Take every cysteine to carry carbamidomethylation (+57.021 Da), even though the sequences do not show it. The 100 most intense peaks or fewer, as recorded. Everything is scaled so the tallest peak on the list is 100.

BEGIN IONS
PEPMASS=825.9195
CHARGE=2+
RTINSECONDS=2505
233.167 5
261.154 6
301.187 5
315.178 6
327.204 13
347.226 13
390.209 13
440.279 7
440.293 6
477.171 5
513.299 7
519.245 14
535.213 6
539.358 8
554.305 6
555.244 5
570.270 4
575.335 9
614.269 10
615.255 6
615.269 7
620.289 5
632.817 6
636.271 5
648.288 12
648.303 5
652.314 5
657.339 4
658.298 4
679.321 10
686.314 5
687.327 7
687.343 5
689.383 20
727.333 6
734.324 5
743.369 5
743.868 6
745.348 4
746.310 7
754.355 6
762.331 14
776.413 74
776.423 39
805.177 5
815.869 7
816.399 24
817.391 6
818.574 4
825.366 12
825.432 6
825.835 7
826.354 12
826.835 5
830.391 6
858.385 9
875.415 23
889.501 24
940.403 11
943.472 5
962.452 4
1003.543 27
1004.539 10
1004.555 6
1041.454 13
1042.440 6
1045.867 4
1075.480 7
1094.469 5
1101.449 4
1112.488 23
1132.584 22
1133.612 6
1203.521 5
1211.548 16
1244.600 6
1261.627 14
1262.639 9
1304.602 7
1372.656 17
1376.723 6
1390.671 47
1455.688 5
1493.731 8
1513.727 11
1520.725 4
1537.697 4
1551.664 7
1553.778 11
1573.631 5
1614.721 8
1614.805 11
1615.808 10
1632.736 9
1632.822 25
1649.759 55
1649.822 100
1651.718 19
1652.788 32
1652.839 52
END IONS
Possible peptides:
  FIEEENLSNDILSK (prob. 0.99)
Modified residues: none | Chemical formula: C72H115N17O27 | Theoretical neutral mass: 1649.8148 Da | Precursor error: +5.8 ppm | Share of listed intensity explained: 33% | Bond coverage: 9 of 13 | Protein: Uncharacterized protein (D1632_15450, A0A3M7L9R0) | Order not shown by the fragments: F1-I2, D10-I11, L12-K14
Annotation:
- y7, 776.413
- y12, 1390.671
- y9, 1003.543
- y8, 889.501
- b7, 875.415
- y10, 1132.584
- y6, 689.383
- y12-H2O, 1372.656
- b4, 519.245
- b6, 762.331
- y11, 1261.627
- y3, 347.226
- b5, 648.288
- y9 M+1, 1004.539
- y11 M+1, 1262.639
- b7-NH3, 858.385
- y5, 575.335
- b11, 1304.602
- y12-NH3++, 687.327
- y9 M+1, 1004.555
- y11-NH3, 1244.600
- y13-NH3++, 743.868
- y13-H2O++, 743.369
- a2, 233.167
- a5, 620.289
- b8, 962.452

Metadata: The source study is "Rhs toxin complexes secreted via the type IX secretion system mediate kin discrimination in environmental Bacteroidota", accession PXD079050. The sample comes from Chryseobacterium nematophagum. Proteins were subjected to digestion with trypsin. Source instrument: timsTOF HT.